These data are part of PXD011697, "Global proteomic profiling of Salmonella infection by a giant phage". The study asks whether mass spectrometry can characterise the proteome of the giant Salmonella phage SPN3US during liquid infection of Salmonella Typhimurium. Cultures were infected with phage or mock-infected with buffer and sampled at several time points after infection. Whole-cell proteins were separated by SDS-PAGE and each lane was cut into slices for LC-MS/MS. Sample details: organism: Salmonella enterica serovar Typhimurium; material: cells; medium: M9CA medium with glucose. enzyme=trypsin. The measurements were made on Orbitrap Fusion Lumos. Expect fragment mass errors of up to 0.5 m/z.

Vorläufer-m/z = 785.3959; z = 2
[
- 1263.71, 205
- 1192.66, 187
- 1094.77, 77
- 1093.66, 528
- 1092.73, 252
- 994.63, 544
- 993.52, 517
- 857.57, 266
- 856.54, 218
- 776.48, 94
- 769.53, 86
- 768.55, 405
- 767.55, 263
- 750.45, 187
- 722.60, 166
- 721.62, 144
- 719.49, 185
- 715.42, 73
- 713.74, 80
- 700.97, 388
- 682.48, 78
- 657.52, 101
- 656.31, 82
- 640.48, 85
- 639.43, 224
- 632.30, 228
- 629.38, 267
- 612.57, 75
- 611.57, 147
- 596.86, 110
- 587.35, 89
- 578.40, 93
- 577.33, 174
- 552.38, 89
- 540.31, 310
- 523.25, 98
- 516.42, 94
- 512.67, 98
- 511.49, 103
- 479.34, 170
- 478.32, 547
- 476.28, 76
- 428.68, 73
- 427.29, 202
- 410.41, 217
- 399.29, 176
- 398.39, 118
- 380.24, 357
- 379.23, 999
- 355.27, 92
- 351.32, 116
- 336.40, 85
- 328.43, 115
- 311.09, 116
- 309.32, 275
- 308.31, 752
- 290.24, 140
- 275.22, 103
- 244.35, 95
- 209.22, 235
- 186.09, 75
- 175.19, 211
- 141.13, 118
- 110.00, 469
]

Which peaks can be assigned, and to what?
175.19 = y(1); 476.28 = y(4); 719.49 = y(6); 856.54 = y(7); 428.68 = y(7)²⁺; 993.52 = y(8); 308.31 = b(3); 379.23 = b(4); 478.32 = b(5); 577.33 = b(6); 290.24 = b(3)-H2O; 351.32 = a(4); 587.35 = y(5)-H2O or y(10)-H2O²⁺; 776.48 = parent-H2O²⁺; 110.00 = immonium H; 380.24 = b(4) iso1; 479.34 = b(5) iso1

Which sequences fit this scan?
AVHAVVHHNETAER, probability 99%

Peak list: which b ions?
b3, b4, b5 and b6.

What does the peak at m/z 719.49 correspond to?
The peak at m/z 719.49 is the ion y(6), which here means the last 6 residues (NETAER), charge 1+.